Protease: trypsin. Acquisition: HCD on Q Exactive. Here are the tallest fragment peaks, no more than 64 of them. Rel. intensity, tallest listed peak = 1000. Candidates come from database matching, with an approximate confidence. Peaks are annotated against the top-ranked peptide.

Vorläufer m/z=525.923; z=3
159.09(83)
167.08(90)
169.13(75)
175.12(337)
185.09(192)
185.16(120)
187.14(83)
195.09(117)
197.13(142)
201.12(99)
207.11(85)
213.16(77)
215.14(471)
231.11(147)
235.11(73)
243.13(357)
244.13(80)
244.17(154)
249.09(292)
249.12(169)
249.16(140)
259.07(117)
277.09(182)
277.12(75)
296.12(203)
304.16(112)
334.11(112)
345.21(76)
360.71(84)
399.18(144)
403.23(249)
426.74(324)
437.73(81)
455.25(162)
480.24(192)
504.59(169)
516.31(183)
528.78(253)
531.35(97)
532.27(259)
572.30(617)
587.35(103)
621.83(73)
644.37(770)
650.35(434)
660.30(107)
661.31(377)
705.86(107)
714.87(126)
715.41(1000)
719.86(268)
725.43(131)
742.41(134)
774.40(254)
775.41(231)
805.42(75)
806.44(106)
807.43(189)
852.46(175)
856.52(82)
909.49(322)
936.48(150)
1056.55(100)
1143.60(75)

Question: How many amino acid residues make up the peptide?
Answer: Length: 15 residues.

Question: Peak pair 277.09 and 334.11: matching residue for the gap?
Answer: Difference 57.02, in line with glycine (G) (residue mass 57.02).

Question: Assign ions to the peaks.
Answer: 175.12 = y1 | 304.16 = y2 | 403.23 = y3 | 516.31 = y4 | 587.35 = y5 | 644.37 = y6 | 715.41 = y7 | 852.46 = y8 | 426.74 = y8++ | 909.49 = y9 | 455.25 = y9++ | 1056.55 = y10 | 528.78 = y10++ | 1143.60 = y11 | 572.30 = y11++ | 621.83 = y12++ | 650.35 = y13++ | 714.87 = y14++ | 277.09 = b2 | 334.11 = b3 | 705.86 = y14-H2O++ | 259.07 = b2-H2O | 660.30 = b7-CH4SO | 249.09 = a2 | 504.59 = parent-CH4SO+++ | 185.16 = IV-CO internal | 195.09 = GH internal | 207.11 = SF-CO internal | 213.16 = IV internal | 235.11 = SF internal

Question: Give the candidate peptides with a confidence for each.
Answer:
* M(+15.99)EGVSFGHAGAIVER, probability 0.99

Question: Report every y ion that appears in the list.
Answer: y1, y2, y3, y4, y5, y6, y7, y8, y9, y10, y11, y12, y13 and y14.